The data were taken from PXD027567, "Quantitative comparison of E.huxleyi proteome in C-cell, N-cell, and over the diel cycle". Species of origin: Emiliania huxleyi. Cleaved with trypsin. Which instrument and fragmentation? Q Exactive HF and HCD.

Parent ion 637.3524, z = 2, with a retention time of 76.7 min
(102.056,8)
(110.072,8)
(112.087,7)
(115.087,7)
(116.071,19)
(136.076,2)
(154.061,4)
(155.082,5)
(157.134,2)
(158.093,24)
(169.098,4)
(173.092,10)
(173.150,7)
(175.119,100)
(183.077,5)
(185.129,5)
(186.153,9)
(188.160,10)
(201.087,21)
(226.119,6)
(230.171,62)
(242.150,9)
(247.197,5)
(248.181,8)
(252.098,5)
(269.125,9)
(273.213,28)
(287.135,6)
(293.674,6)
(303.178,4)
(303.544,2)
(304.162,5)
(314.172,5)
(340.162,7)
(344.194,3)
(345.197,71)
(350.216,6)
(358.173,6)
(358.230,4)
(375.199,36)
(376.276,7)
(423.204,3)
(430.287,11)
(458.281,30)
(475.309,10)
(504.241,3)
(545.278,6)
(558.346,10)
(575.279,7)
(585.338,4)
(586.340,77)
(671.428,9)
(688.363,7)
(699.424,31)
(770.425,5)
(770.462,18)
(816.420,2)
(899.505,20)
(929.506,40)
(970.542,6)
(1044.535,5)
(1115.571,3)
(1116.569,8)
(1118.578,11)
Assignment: [TMT6plex]-DLQLAEAER
Estimated confidence: 99%
Could also be: none found
Monoisotopic mass: 1272.6877 Da | Mass error: +2.0 ppm | Matched intensity: 74% | Cleavages seen: 8 of 8 | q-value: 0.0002
Peaks accounted for: 102.056 -> Imm-E, 112.087 -> Imm-R-17, 157.134 -> int. LA-28, 158.093 -> y1-17, 173.092 -> int. AE-28, 175.119 -> y1, 183.077 -> int. AE-18, 185.129 -> int. LA, 201.087 -> int. AE, 230.171 -> tag ion, 242.150 -> int. LQ, 287.135 -> y2-17, 304.162 -> y2, 314.172 -> int. LAE, 345.197 -> b1, 358.173 -> y3-17, 375.199 -> y3, 430.287 -> a2, 458.281 -> b2, 504.241 -> y4, 558.346 -> a3, 575.279 -> y5, 586.340 -> b3, 671.428 -> a4, 688.363 -> y6, 699.424 -> b4, 770.462 -> b5, 816.420 -> y7, 899.505 -> b6, 929.506 -> y8, 970.542 -> b7